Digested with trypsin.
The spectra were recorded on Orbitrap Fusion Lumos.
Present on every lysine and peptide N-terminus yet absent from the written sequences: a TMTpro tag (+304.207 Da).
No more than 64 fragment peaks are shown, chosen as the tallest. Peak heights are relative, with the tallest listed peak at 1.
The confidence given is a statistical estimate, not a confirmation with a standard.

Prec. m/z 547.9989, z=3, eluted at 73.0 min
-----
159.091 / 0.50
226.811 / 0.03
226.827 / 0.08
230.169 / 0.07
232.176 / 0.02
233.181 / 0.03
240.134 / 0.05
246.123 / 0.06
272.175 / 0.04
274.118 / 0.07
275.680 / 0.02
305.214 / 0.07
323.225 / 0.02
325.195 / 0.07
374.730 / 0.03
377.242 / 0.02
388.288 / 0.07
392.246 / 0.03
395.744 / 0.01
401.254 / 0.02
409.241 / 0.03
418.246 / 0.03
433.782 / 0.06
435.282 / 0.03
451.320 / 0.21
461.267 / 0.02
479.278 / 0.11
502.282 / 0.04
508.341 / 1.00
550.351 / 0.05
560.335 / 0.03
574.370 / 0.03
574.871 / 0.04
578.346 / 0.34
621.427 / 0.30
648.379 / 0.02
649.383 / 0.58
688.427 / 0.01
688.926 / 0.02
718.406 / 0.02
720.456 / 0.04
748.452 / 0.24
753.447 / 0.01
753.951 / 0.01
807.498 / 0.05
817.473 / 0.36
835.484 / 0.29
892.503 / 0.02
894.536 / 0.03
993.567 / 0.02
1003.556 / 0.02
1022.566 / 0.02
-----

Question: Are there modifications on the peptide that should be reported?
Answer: No, there is none to report.

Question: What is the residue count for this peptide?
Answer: It has 10 residues.

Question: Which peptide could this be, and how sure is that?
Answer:
- SSVAVSWIGK, 0.99

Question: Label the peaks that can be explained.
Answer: 451.320 y1, 508.341 y2, 621.427 y3, 807.498 y4, 894.536 y5, 392.246 b1, 479.278 b2, 578.346 b3, 649.383 b4, 748.452 b5, 835.484 b6, 395.744 y4-NH3++, 461.267 b2-H2O, 560.335 b3-H2O, 817.473 b6-H2O, 1003.556 b7-H2O, 550.351 a3, 720.456 a5, 246.123 internal SW-CO, 274.118 internal SW, 159.091 immonium W, 305.214 tag ion

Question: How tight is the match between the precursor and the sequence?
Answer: Theory gives m/z 547.9988; the error is then +0.1 ppm.

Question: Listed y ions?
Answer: y1, y2, y3, y4 and y5.

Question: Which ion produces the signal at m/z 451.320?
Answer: m/z 451.320 represents y1, namely the last residue (K), charge 1+.

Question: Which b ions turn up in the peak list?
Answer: b1, b2, b3, b4, b5 and b6.